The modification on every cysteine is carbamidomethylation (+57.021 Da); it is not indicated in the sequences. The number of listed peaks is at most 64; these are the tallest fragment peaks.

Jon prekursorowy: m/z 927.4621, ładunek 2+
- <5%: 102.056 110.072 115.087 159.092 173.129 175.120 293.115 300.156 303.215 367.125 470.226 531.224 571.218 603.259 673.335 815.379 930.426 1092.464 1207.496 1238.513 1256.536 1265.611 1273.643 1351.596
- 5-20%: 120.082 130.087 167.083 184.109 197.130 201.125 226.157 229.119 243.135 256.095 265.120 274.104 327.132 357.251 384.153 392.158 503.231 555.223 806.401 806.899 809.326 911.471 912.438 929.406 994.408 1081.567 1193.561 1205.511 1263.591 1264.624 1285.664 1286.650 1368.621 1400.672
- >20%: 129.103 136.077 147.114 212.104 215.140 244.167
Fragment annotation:
y1 +K	147.114
y2 +P	244.167
y3 +I	357.251
y7	911.471
y9 +GI	1081.567
y11 +GF	1285.664
y14++ +PNN(deam)	806.401
b2 +EL	243.135
y1-H2O	129.103
y1-NH3	130.087
y2-H2O	226.157
a1	102.056
a2	215.140
PN-CO internal	184.109
PN internal	212.104
PNN(deam) internal	327.132
PNN(deam)G internal	384.153
NNY internal	392.158
PNN(deam)GF internal	531.224
NNYY internal	555.223
imm F	120.082
imm Y	136.077
y14++ 13C	806.899
Best match: ELPNN(deam)GFGINNYYIPK - strong
Formula: C86H124N20O26 | Precursor mass error: +5.4 ppm | Explained intensity: 64% | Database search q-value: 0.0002 | Precursor neutral mass: 1852.910 Da | Residues the ladder does not order: E1-L2, P3-N5, G6-F7, G8-I9, N10-Y13

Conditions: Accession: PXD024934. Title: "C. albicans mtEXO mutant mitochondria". The analysed material came from Candida albicans. The sample: material: isolated mitochondria; extract: FASP trypsin digest. The digestion used trypsin. For these measurements the instrument was LTQ Orbitrap Elite and fragmentation was done by HCD.